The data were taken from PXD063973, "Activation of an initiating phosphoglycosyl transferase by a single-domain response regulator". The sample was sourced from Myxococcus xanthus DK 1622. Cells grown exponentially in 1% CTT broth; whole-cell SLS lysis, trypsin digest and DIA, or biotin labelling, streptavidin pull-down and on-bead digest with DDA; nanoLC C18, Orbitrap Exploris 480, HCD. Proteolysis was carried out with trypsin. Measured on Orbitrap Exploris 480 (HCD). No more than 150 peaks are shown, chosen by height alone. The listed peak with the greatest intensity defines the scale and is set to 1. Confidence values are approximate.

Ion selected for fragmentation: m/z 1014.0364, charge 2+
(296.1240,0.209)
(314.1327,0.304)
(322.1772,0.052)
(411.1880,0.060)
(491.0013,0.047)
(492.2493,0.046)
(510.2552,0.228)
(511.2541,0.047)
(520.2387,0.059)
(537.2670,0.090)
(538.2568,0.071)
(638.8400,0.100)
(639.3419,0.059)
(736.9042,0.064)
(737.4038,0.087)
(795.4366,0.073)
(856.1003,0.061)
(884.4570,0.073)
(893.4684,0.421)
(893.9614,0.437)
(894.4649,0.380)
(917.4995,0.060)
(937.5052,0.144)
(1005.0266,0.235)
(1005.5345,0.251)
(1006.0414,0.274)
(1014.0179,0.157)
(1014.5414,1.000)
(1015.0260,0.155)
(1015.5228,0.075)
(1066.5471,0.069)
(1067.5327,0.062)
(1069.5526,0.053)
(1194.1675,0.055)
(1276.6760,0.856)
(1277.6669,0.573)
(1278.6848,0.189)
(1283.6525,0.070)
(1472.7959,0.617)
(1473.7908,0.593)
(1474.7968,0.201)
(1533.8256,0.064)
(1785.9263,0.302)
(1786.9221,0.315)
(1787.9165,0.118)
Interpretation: QLPSEPVPLEAAFLSIC[+57.0215]R
Confidence in the match: strong, 90%
Runners-up: nothing close
PTMs: carbamidomethylation on C17; Chemical formula: C91H147N23O27S; Calculated mass: 2026.0557 Da; Error: +1.2 ppm; Matched intensity: 56%; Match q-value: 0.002
Fragment ions:
322.18  b3-NH3+
411.19  int. PSEP
510.26  int. PSEPV
511.25  int. PSEPV iso1
537.27  b5-H2O+
538.26  b5-NH3+
638.84  y11++
639.34  y11++ iso1
736.90  y13++
737.40  y13++ iso1
884.46  y16-H2O++
893.47  y16++
937.51  y8+
1005.03  precursor-H2O++
1005.53  precursor-H2O++ iso1
1006.04  precursor-H2O++ iso2
1066.55  y9+
1276.68  y11+
1472.80  y13+
1473.79  y13+ iso1
1474.80  y13+ iso2
1785.93  y16+
1786.92  y16+ iso1
1787.92  y16+ iso2